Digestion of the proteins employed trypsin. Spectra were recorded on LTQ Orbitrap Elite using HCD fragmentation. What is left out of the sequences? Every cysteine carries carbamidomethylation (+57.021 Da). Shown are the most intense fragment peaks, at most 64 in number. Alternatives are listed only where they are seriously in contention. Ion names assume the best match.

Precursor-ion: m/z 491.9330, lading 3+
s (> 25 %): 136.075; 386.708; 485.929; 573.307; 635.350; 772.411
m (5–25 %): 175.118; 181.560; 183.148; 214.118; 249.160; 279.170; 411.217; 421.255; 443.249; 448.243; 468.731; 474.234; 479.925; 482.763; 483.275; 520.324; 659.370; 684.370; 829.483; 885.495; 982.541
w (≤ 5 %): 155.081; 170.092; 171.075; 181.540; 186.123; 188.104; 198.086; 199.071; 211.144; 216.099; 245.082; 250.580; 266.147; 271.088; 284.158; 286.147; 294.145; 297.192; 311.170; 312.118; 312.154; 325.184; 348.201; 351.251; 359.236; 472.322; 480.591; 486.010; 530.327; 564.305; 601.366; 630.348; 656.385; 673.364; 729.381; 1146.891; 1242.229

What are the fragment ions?
ion	m/z
y1	175.12
y3	421.26
y4	520.32
y5	635.35
y6	772.41
y6²⁺	386.71
y7	885.50
y7²⁺	443.25
y8	982.54
y9²⁺	573.31
y11²⁺	673.36
b2	216.10
y9-H2O²⁺	564.31
b2-H2O	198.09
b2-NH3	199.07
b3-H2O	311.17
b3-NH3	312.15
b4-H2O	474.23
b6-H2O	684.37
b7-H2O²⁺	411.22
b8-H2O²⁺	468.73
a2	188.10
precursor-H2O³⁺	485.93
int(PL-CO)	183.15
int(PL)	211.14
int(PLH)	348.20
Imm-Y	136.08

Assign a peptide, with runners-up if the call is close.
QSIYPLHDVFVR (near certain)

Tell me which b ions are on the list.
b2.

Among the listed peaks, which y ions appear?
y1, y3, y4, y5, y6, y7, y8, y9 and y11.

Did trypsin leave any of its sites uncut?
None.

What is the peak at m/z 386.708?
Peak at m/z 386.708, assigned y6²⁺: the last 6 residues (HDVFVR), charge 2+.